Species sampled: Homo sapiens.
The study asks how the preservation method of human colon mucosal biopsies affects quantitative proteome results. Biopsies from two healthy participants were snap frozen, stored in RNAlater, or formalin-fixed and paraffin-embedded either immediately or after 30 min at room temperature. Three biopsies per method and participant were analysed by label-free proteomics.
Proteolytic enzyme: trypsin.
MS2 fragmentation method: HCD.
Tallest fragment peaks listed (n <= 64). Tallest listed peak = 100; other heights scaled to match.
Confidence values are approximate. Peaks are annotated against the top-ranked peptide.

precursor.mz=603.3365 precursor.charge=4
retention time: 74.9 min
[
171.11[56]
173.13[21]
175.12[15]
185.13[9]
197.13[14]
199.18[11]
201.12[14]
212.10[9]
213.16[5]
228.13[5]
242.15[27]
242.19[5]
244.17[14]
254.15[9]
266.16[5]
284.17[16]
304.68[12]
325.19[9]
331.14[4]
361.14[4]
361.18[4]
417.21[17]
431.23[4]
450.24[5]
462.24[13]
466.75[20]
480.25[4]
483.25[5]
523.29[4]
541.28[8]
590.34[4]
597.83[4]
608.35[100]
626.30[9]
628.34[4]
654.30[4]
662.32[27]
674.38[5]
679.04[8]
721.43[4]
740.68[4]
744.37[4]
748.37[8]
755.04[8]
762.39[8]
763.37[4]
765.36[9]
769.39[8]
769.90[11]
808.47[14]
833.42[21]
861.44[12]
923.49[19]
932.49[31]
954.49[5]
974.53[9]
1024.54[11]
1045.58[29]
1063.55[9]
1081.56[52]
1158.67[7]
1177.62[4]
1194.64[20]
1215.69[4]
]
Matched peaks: 284.17 [y2 +HK], 608.35 [y5 +PNL], 304.68 [y5(2+)], 721.43 [y6 +I], 808.47 [y7 +S], 923.49 [y8 +D], 462.24 [y8(2+)], 1024.54 [y9 +T], 1081.56 [y10 +G], 541.28 [y10(2+)], 1194.64 [y11 +I], 597.83 [y11(2+)], 171.11 [b2 +GL], 242.15 [b3 +A], 1215.69 [b12], 266.16 [y2-H2O], 1063.55 [y10-H2O], 1177.62 [y11-NH3], 173.13 [internal SI-CO], 185.13 [internal LA], 201.12 [internal SI], 212.10 [internal PN], 213.16 [internal VL], 228.13 [internal QV], 325.19 [internal IPN], 361.14 [internal GTDS], 450.24 [internal AIQH], 483.25 [internal PGTQV]
Possible sequences:
1. GLAIQHPGTQVLIGTDSIPNLHK via the M+1 peak - 0.90
Modified residues: none
Monoisotopic mass: 2408.3176 Da
Protein: E3 ubiquitin-protein ligase UBR4 (UBR4, Q5T4S7)
Taxon: Homo sapiens
Precursor neutral mass: 2409.317 Da (M+1 peak)